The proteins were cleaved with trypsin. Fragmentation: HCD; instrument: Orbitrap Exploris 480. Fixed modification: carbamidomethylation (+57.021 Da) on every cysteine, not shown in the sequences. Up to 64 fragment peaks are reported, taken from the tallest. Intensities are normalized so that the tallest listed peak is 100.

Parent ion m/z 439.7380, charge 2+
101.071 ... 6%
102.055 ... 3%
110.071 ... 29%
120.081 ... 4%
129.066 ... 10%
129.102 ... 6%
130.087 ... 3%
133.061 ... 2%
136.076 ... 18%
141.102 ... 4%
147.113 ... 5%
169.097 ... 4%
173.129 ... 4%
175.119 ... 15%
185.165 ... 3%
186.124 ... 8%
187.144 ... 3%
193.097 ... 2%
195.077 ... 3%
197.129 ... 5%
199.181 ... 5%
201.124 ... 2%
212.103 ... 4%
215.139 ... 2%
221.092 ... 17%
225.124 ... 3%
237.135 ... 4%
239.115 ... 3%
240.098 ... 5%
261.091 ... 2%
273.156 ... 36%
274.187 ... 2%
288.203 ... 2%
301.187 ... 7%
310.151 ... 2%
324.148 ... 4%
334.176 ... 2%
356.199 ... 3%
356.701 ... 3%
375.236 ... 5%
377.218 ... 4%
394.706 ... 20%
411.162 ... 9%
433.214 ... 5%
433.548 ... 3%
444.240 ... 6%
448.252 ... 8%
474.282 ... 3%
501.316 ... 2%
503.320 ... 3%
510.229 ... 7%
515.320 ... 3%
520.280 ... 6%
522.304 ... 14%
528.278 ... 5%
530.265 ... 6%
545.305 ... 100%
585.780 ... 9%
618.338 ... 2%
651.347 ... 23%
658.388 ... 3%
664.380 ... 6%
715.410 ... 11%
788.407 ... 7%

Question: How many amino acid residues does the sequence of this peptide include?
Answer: Residues: 8.

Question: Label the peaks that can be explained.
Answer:
ion	m/z
y1	175.119
y3	377.218
y4	448.252
y5	545.305
y5²⁺	273.156
y6	658.388
y7	715.410
b2	221.092
b3	334.176
y5-NH3	528.278
a2	193.097
PA-CO internal	141.102
PA internal	169.097
immonium Y	136.076

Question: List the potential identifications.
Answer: YGIPATTR - 0.99

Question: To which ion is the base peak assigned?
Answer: m/z 545.305 is labelled y5, which refers to the last 5 residues (PATTR), charge 1+.

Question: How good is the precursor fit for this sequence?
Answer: Calc. m/z 439.7402, error -4.9 ppm.

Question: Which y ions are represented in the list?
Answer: y1, y3, y4, y5, y6 and y7.